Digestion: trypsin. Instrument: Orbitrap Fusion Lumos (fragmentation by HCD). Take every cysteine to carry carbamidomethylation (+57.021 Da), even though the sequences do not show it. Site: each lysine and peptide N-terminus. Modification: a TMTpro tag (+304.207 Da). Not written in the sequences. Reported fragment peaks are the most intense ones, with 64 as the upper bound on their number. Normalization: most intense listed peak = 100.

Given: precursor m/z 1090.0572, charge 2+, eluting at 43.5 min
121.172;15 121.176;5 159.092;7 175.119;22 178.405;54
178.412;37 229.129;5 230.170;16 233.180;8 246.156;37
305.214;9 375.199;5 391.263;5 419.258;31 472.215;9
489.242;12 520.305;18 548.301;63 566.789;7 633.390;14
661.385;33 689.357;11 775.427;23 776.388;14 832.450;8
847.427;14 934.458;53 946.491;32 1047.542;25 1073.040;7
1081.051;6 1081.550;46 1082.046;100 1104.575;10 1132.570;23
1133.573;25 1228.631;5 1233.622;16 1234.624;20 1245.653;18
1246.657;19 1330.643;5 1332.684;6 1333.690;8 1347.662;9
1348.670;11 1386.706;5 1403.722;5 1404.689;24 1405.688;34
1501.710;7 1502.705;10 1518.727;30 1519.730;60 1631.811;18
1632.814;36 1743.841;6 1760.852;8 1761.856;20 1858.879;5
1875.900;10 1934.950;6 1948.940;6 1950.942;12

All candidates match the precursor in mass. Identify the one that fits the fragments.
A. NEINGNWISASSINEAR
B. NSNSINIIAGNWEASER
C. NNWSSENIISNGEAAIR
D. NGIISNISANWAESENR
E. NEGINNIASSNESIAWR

Answer: A

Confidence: near certain
Fragment ions: 175.119 y1; 246.156 y2; 375.199 y3; 489.242 y4; 689.357 y6; 776.388 y7; 847.427 y8; 934.458 y9; 1047.542 y10; 1233.622 y11; 1347.662 y12; 1404.689 y13; 1518.727 y14; 1631.811 y15; 1760.852 y16; 419.258 b1; 548.301 b2; 661.385 b3; 775.427 b4; 832.450 b5; 946.491 b6; 1132.570 b7; 1245.653 b8; 1332.684 b9; 1403.722 b10; 229.129 y2-NH3; 472.215 y4-NH3; 1330.643 y12-NH3; 1501.710 y14-NH3; 1743.841 y16-NH3; 1228.631 b8-NH3; 1386.706 b10-NH3; 391.263 a1; 520.305 a2; 633.390 a3; 1104.575 a7; 1081.051 precursor-H2O++; 1081.550 precursor-NH3++; 159.092 W immonium; 305.214 tag ion; 1082.046 precursor-NH3++ isotope; 1133.573 b7 isotope; 1234.624 y11 isotope; 1246.657 b8 isotope; 1333.690 b9 isotope; 1348.670 y12 isotope; 1405.688 y13 isotope; 1502.705 y14-NH3 isotope